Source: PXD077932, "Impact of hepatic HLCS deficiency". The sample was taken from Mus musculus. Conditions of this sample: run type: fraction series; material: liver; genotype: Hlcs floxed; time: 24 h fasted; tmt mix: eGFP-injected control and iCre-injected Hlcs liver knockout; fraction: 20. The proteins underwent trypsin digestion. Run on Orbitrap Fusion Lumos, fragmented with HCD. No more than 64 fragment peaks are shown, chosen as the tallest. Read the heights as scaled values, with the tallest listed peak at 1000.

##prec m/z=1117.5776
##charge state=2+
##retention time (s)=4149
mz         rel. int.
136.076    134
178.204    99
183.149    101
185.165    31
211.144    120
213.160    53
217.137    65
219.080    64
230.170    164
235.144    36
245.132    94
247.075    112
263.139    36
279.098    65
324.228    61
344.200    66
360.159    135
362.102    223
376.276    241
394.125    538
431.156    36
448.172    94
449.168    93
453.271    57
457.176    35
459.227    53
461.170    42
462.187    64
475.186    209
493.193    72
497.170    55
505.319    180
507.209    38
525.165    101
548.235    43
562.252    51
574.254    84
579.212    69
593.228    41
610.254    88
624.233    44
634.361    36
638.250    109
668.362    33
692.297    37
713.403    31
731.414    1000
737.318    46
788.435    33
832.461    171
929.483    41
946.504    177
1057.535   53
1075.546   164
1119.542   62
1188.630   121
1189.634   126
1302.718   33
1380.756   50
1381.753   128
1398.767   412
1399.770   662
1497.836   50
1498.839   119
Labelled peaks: 376.28 = y1, 505.32 = y2, 634.36 = y3, 731.41 = y4, 832.46 = y5, 946.50 = y6, 1075.55 = y7, 1188.63 = y8, 1398.77 = y10, 1497.84 = y11, 279.10 = b2, 394.13 = b3, 525.17 = b4, 638.25 = b5, 737.32 = b6, 713.40 = y4-H2O, 929.48 = y6-NH3, 1057.54 = y7-H2O, 1380.76 = y10-H2O, 1381.75 = y10-NH3, 497.17 = a4, 610.25 = a5, 183.15 = internal PI-CO, 185.17 = internal LV-CO, 211.14 = internal PI, 213.16 = internal LV, 217.14 = internal ML-CO, 219.08 = internal DM-CO, 245.13 = internal ML, 247.08 = internal DM, 324.23 = internal PII, 344.20 = internal MLV, 360.16 = internal DML, 362.10 = internal DDM, 453.27 = internal PIIE, 459.23 = internal DMLV, 475.19 = internal DDML, 668.36 = internal PIIENT, 136.08 = immonium Y, 230.17 = whole tag, 1189.63 = y8 isotope, 1399.77 = y10 isotope
Suggested sequence: YDDMLVVPIIENTPEEK[TMT6plex] (near certain)
Chemical formula: C97[13C]4H161N20[15N]O33S | Calculated mass: 2233.1391 Da | Precursor mass error: +0.7 ppm | Explained intensity: 84% | Bond coverage: 14 of 16 | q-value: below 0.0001 | Precursor neutral mass: 2233.141 Da | Order taken from the database: Y1-D2, P8-I9